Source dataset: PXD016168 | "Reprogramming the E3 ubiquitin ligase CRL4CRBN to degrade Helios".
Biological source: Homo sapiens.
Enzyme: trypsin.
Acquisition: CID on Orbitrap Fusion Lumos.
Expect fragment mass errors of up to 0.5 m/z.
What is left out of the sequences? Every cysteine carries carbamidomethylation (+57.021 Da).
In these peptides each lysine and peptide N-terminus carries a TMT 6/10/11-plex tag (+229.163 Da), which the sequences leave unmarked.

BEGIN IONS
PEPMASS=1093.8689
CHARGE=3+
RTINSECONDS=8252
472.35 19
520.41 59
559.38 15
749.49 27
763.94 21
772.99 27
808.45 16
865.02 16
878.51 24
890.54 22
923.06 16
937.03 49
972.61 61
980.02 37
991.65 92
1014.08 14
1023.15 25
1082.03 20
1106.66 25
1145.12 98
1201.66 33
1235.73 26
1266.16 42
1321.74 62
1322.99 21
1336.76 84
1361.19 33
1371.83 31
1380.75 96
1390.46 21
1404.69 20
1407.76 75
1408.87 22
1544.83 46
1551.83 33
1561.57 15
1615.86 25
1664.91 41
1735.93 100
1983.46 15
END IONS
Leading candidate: LESPSFTGTGDTEIAHATEDLENN[+0.9840]GSK
Confidence: high, 98%
Modifications: deamidation on N24 | Elemental formula: C133[13C]8H221N33[15N]2O54 | Error: +0.5 ppm | Intensity explained: 93% | Protein: RNA cytosine C(5)-methyltransferase NSUN2 (NSUN2, Q08J23) | Position in protein: 471-497 | Taxon: Homo sapiens | Stretches of unproven order: L1-E2, P4-F6, T7-D11, T12-E13, D20-L21, N23-N24, G25-K27
Fragment ions:
| m/z | ion |
|---|---|
| 520.41 | y3 |
| 749.49 | y5 |
| 878.51 | y6 |
| 1106.66 | y8 |
| 1235.73 | y9 |
| 1336.76 | y10 |
| 1407.76 | y11 |
| 1544.83 | y12 |
| 772.99 | y12++ |
| 1615.86 | y13 |
| 808.45 | y13++ |
| 865.02 | y14++ |
| 1361.19 | y24++ |
| 472.35 | b2 |
| 559.38 | b3 |
| 890.54 | b6 |
| 1321.74 | b11 |
| 1551.83 | b13 |
| 1664.91 | b14 |
| 1735.93 | b15 |
| 937.03 | b16++ |
| 972.61 | b17++ |
| 1023.15 | b18++ |
| 1201.66 | b21++ |
| 1266.16 | b22++ |
| 1380.75 | b24++ |
| 1014.08 | b18-H2O++ |
| 1371.83 | b24-H2O++ |
| 763.94 | y20+++ or y12-H2O++ |
| 980.02 | y16++ or y26+++ |
| 991.65 | y7 or b7 |
| 1145.12 | y20++ or b20++ |
| 1404.69 | y25++ or b12-H2O |
| 1408.87 | y11 M+1 |